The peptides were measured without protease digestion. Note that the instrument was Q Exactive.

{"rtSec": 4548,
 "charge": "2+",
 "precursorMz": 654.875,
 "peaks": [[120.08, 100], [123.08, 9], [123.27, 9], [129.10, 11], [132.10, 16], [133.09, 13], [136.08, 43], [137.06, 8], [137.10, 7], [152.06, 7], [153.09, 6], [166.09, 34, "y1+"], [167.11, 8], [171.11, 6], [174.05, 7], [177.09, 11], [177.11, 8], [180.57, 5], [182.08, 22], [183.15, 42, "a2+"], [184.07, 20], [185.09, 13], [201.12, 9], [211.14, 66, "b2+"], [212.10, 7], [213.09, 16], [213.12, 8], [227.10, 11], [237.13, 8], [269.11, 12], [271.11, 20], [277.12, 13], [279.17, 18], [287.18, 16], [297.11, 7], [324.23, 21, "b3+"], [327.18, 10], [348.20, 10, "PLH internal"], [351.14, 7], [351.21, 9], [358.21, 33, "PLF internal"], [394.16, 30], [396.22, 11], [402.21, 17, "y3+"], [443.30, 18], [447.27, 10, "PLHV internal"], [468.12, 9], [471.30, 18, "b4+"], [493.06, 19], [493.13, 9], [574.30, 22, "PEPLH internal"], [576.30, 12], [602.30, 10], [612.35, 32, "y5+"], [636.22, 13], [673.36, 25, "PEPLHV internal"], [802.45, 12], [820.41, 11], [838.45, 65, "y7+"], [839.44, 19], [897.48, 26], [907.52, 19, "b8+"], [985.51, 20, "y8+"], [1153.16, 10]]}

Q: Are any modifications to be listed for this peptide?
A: No modification to report.

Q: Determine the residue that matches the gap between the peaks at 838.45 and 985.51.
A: Spacing 147.06 -> phenylalanine (F), residue mass 147.07.

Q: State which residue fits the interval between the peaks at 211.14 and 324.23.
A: Gap of 113.09 observed, consistent with residue mass 113.08 for leucine or isoleucine (L/I).

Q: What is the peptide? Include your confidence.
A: LPLFPEPLHVF (99%)

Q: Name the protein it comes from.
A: DNA (cytosine-5)-methyltransferase 1 (DNMT1, P26358), residues 1324 to 1334.